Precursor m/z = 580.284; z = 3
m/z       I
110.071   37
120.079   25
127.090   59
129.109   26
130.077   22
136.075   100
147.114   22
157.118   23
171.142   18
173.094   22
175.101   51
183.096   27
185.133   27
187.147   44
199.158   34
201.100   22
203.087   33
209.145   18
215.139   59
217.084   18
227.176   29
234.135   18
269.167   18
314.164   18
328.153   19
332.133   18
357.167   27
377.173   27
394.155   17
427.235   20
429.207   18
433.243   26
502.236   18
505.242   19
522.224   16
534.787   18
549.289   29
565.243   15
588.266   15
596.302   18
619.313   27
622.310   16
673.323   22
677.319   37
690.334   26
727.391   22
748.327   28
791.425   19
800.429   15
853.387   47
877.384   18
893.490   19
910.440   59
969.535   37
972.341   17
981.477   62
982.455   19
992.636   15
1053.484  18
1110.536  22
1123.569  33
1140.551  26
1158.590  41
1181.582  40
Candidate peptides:
1. AMEILAEAGYAGRGDSK (0.90)
Modified residues: none
Molecular formula: C73H119N21O26S
Theoretical neutral mass: 1737.8356 Da
Share of listed intensity explained: 23%
Organism: Corynebacterium glutamicum
Fragment annotation:
y1+	147.114
y6+	619.313
y9+	910.440
y10+	981.477
y11+	1110.536
y12+	1181.582
b2+	203.087
b3+	332.133
y7-NH3+	673.323
immonium Y	136.075

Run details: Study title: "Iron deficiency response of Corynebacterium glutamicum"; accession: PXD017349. The sample was obtained from Corynebacterium glutamicum ATCC 13032. Enzyme: trypsin. The instrument used was TripleTOF 6600.